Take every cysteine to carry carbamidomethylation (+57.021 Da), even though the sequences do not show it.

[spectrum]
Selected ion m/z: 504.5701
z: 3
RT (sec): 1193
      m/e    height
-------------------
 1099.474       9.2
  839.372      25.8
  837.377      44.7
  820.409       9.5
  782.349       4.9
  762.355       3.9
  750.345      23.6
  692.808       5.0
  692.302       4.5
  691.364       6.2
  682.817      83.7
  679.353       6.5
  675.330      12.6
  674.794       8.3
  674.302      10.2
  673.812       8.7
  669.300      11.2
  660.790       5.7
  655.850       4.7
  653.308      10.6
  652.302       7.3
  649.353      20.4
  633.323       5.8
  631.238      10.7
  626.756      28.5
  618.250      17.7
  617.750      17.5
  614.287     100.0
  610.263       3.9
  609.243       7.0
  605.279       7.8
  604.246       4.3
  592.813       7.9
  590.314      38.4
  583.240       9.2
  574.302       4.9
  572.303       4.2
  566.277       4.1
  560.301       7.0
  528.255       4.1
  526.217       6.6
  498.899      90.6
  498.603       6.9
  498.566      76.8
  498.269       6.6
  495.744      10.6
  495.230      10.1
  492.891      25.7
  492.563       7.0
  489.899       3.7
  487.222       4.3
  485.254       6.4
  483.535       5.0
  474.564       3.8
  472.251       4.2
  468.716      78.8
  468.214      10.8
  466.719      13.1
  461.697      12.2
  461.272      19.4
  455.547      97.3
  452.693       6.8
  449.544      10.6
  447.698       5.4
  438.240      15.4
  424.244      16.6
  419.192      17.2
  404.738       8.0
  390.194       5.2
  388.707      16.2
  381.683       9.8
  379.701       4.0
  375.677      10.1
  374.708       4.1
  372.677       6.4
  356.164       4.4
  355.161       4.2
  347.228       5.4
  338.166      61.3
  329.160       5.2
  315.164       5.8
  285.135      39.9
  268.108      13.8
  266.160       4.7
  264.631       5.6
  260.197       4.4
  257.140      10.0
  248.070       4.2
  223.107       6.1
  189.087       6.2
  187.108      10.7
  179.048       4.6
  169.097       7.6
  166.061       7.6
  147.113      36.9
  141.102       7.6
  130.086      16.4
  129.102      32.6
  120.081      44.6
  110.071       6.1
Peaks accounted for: 110.071 immonium H, 120.081 immonium F, 129.102 y1-H2O, 130.086 y1-NH3, 147.113 y1, 248.070 internal SC, 257.140 a2, 260.197 y2, 266.160 internal HK, 285.135 b2, 315.164 internal NSL, 329.160 b5-H2O++, 338.166 b5++, 347.228 y3, 372.677 b6-H2O++, 375.677 y6++, 381.683 b6++, 419.192 y7++, 452.693 b7-H2O++, 455.547 y11+++, 461.272 y4, 461.697 b7++, 498.566 precursor-H2O+++, 498.899 precursor-NH3+++, 526.217 b8++, 528.255 internal HKFD, 560.301 b4, 572.303 y5-H2O, 583.240 b9++, 590.314 y5, 605.279 y10-H2O++, 614.287 y10++, 617.750 b10-H2O++, 618.250 b10-H2O++ M+1, 626.756 b10++, 673.812 y11-H2O++, 675.330 b5, 682.817 y11++, 750.345 y6, 762.355 b6, 837.377 y7, 1099.474 y9
Hits:
1. FHKFDSCENSLK - secure
Monoisotopic mass: 1510.6875 Da
Precursor error: +0.7 ppm
Precursor neutral mass: 1510.688 Da

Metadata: Sample conditions: run type: standard. Tandem mass spectra were obtained by HCD. The sample consists of synthetic peptides.